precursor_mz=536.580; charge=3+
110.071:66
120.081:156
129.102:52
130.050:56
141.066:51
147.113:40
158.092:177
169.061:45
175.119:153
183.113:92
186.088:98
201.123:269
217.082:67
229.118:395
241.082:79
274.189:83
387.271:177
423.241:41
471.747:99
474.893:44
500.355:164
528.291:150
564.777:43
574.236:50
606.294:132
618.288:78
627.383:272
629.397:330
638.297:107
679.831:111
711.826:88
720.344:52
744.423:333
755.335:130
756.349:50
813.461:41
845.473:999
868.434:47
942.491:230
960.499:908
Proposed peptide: NAFM[+15.9949]M[+15.9949]LIHADQER [0.99]
PTMs: oxidation on M4 and oxidation on M5 | Chemical formula: C67H106N20O22S2 | Calculated mass: 1606.7232 Da | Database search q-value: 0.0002 | Residues whose order the peaks leave open: N1-A2, M5-L6, A9-E12
Peak annotations: 175.119 [y1], 618.288 [y5], 755.335 [y6], 868.434 [y7], 564.777 [y9++], 638.297 [y10++], 711.826 [y11++], 186.088 [b2], 606.294 [y10-CH4SO++], 679.831 [y11-CH4SO++], 169.061 [b2-NH3], 158.092 [a2], 110.071 [immonium H], 120.081 [immonium F]
Looks chimeric with: IDTDEIIVR (2+, m/z 537.30): 229.118 [b2], 274.189 [y2], 387.271 [y3], 500.355 [y4], 574.236 [b5], 629.397 [y5], 744.423 [y6], 845.473 [y7], 960.499 [y8]

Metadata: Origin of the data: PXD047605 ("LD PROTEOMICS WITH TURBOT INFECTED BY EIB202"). Sampled organism(s): Scophthalmus maximus. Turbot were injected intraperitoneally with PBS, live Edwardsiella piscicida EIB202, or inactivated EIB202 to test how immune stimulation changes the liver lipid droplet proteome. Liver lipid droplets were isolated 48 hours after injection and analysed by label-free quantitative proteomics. Sample conditions: material: liver lipid droplets; time: 48 hours post-injection; treatment: PBS injection (control). Enzymatic digestion was performed using trypsin. Instrument used: Q Exactive HF. Fragmentation used: HCD.